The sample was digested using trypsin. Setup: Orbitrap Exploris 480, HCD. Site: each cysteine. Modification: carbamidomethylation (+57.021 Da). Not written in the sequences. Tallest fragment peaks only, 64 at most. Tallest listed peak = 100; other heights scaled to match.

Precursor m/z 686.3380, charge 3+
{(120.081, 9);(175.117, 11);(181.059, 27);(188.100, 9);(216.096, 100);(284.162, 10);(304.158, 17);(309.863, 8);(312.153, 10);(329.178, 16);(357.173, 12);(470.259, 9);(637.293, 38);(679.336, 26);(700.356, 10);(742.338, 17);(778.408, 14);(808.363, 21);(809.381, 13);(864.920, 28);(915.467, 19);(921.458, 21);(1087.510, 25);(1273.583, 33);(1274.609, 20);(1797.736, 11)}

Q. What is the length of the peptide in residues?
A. Length: 17 residues.

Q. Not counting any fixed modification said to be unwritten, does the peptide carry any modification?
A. No.

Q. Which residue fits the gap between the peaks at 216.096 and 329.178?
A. It works out to 113.082, which fits leucine or isoleucine (L/I) (residue mass 113.084).

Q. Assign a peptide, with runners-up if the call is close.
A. SQLLDQVWGDHVFVEER, probability 99%

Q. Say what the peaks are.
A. 120.081 is Imm-F, 175.117 is y1+, 188.100 is a2+, 216.096 is b2+, 304.158 is y2+, 312.153 is b3-NH3+, 329.178 is b3+, 357.173 is internal LDQ, 470.259 is internal QLLD, 637.293 is y10++, 679.336 is y5+, 742.338 is y12-NH3++, 778.408 is y6+, 808.363 is y13++, 864.920 is y14++, 915.467 is y7+, 921.458 is y15++, 1087.510 is y9+, 1273.583 is y10+

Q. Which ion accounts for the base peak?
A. The ion b2+ accounts for m/z 216.096: the first 2 residues (SQ), charge 1+.

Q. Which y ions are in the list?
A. y1, y2, y5, y6, y7, y9, y10, y13, y14 and y15.